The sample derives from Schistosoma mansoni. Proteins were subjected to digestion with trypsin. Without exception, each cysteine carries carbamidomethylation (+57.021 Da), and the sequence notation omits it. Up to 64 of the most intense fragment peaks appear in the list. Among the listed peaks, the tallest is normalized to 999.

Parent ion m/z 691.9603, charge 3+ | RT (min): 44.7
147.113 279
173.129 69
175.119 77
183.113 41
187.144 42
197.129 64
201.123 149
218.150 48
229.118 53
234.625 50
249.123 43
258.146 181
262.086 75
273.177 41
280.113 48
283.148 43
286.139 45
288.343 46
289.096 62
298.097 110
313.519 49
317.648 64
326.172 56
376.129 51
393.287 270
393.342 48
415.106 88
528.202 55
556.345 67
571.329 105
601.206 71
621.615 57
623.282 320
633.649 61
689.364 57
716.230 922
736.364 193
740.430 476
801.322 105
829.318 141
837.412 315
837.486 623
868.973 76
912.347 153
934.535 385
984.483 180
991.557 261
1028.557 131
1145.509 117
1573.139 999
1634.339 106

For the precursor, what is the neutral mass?
M = (m/z − 1.00728) × 3 = 2072.859 Da.

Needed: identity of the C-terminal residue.
K, lysine.

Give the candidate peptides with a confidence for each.
HCSTDDITCFTLCQSTK, probability 99%

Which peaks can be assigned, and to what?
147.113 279 y1
173.129 69 ?
175.119 77 ?
183.113 41 ?
187.144 42 ?
197.129 64 ?
201.123 149 ?
218.150 48 ?
229.118 53 ?
234.625 50 ?
249.123 43 ?
258.146 181 ?
262.086 75 ?
273.177 41 ?
280.113 48 ?
283.148 43 ?
286.139 45 ?
288.343 46 ?
289.096 62 ?
298.097 110 b2
313.519 49 ?
317.648 64 ?
326.172 56 ?
376.129 51 internal CQS
393.287 270 ?
393.342 48 ?
415.106 88 ?
528.202 55 ?
556.345 67 ?
571.329 105 ?
601.206 71 b5
621.615 57 ?
623.282 320 y5
633.649 61 ?
689.364 57 ?
716.230 922 b6
736.364 193 y6
740.430 476 ?
801.322 105 a7
829.318 141 b7
837.412 315 y7
837.486 623 ?
868.973 76 ?
912.347 153 b8-18
934.535 385 ?
984.483 180 y8
991.557 261 ?
1028.557 131 ?
1145.509 117 ?
1573.139 999 ?
1634.339 106 ?
Probably co-isolated: LDYGPPPSPVNVK (2+, m/z 691.87): 229.12 (b2) | 556.35 (y5) | 740.43 (y7) | 837.49 (y8) | 934.54 (y9) | 991.56 (y10)